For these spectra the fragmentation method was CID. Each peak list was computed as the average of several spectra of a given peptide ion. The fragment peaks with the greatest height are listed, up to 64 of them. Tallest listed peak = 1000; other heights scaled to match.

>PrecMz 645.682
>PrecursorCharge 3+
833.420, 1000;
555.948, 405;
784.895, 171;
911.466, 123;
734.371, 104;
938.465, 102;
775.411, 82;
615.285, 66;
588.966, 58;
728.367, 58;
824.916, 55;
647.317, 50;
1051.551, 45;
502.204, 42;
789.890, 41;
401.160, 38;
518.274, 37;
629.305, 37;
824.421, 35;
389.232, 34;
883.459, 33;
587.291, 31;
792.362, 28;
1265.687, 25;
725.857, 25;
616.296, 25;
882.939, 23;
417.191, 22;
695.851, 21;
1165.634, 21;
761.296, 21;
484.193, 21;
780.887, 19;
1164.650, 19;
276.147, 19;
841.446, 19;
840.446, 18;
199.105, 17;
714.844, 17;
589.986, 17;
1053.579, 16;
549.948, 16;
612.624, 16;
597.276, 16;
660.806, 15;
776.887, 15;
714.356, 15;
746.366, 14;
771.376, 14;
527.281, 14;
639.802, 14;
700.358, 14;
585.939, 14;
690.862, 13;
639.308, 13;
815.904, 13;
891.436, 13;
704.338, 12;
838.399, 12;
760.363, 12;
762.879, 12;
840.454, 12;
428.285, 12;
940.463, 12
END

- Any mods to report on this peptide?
  No, none to report.

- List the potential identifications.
  LGVPTSDTLLYKEELEK [0.99]

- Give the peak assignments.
  199.105 int(PT); 276.147 y2; 389.232 y3; 401.160 int(PTSD); 417.191 int(SDTL); 502.204 int(PTSDT); 518.274 y4; 555.948 y14^3; 588.966 y15^3; 615.285 int(PTSDTL); 616.296 int(PTSDTL) 13C; 629.305 y5-H2O; 647.317 y5; 690.862 y11^2; 700.358 b13-H2O^2; 725.857 y12-NH3^2; 734.371 y12^2; 771.376 b8; 775.411 y6; 784.895 y13^2; 824.421 y14-H2O^2; 824.916 y14-NH3^2; 833.420 y14^2; 882.939 y15^2; 911.466 y16^2; 938.465 y7; 1051.551 y8; 1164.650 y9; 1265.687 y10